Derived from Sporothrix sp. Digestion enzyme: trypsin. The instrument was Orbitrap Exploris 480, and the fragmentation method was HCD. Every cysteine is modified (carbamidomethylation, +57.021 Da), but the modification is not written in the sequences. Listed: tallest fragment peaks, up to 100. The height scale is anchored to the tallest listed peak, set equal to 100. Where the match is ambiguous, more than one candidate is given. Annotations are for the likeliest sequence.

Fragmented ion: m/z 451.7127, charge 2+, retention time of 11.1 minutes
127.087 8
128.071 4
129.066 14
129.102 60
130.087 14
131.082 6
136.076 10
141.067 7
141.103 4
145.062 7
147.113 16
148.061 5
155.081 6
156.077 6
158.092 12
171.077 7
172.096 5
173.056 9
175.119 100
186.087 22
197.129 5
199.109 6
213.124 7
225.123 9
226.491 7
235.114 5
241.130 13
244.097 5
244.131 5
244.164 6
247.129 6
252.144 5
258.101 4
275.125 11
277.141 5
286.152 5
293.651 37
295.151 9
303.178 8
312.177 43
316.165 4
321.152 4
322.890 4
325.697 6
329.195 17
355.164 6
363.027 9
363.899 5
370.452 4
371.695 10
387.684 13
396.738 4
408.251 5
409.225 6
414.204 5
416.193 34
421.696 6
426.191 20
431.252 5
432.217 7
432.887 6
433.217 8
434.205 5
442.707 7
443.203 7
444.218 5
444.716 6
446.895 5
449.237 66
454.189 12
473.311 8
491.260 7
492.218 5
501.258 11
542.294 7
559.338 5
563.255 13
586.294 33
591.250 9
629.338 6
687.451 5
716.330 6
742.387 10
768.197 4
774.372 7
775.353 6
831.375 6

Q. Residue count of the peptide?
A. 8 amino acid residues.

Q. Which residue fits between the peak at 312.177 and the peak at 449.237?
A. Observed difference: 137.060. Matching residue: histidine (H). Residue mass: 137.059.

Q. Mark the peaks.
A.
175.119 → y1
312.177 → y2
449.237 → y3
586.294 → y4
293.651 → y4²⁺
774.372 → y6
387.684 → y6²⁺
831.375 → y7
416.193 → y7²⁺
129.066 → b2
186.087 → b3
454.189 → b5
591.250 → b6
295.151 → y2-NH3
432.217 → y3-NH3
158.092 → a3
426.191 → a5
563.255 → a6
442.707 → precursor-H2O²⁺
443.203 → precursor-NH3²⁺
247.129 → internal HH-CO
275.125 → internal HH

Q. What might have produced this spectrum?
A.
  AGGMHHHR 0.99

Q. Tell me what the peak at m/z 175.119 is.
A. m/z 175.119 is labelled y1, which refers to the last residue (R), charge 1+.